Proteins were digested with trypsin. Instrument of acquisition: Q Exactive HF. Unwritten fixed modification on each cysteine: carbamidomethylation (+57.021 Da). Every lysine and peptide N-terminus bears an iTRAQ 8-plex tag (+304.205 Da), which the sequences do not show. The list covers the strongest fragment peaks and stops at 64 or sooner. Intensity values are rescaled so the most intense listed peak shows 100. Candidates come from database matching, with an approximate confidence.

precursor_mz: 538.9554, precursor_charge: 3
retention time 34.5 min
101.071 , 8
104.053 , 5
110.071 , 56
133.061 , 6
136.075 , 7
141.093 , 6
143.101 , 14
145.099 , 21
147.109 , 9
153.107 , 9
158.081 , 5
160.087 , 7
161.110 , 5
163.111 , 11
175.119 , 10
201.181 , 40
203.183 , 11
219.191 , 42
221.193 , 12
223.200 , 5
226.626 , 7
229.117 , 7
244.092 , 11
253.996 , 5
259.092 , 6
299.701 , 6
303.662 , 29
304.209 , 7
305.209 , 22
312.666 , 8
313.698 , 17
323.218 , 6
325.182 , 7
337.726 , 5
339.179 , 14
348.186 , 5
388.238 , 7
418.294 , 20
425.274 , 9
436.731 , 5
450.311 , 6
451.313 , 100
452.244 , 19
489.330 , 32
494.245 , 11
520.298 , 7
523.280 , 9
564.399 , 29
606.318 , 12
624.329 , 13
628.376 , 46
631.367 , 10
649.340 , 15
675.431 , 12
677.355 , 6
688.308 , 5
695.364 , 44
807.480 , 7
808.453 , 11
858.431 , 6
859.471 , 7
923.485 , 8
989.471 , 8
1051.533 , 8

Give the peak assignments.
| m/z | ion |
|---|---|
| 104.053 | immonium M |
| 110.071 | immonium H |
| 175.119 | y1 |
| 305.209 | tag ion |
| 313.698 | b3 2+ |
| 418.294 | b1 |
| 436.731 | b5 2+ |
| 489.330 | b2 |
| 494.245 | b6 2+ |
| 628.376 | y6 |
| 858.431 | y8 |
| 989.471 | y9 |

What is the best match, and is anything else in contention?
LAHMDDPATLAR
Estimated probability: 0.99

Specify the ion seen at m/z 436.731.
Assignment for m/z 436.731: b5 2+, i.e. the first 5 residues (LAHMD), charge 2+.